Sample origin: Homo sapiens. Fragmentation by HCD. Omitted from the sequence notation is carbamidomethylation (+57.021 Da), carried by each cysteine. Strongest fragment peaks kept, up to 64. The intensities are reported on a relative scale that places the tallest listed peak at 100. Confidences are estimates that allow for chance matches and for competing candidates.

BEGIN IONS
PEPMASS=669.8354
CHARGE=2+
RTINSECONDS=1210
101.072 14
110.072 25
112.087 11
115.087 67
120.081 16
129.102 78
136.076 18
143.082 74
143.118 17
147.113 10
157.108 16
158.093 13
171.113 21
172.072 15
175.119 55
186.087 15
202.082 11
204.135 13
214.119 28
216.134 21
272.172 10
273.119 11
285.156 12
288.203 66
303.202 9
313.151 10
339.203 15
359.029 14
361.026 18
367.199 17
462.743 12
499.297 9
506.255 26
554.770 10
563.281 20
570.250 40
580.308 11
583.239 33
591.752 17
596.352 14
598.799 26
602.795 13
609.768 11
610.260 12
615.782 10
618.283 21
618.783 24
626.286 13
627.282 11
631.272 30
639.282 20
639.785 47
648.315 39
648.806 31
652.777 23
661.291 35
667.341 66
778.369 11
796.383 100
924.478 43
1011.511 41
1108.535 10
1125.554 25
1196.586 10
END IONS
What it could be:
1) [Carbamyl]-VANSKESYELR	99%
Formula: C56H91N17O21 | Error: -1.0 ppm | Intensity explained: 52% | Cleavages seen: 9 of 10 | From protein: Large ribosomal subunit protein eL22 (RPL22, P35268) | Measured neutral mass: 1337.656 Da | Stretches of unproven order: Y8-E9
Annotated peaks:
112.087,immonium R-17
115.087,a1
136.076,immonium Y
143.082,b1
157.108,y1-18
158.093,y1-17
175.119,y1
186.087,internal AN
202.082,internal NS
214.119,b2
216.134,internal SK
273.119,internal ANS
288.203,y2
462.743,y7(2+)
506.255,y8(2+)
554.770,y9-17(2+)
563.281,y9(2+)
580.308,y4
598.799,y10(2+)
667.341,y5
778.369,y6-18
796.383,y6
924.478,y7
1011.511,y8
1108.535,y9-17
1125.554,y9
1196.586,y10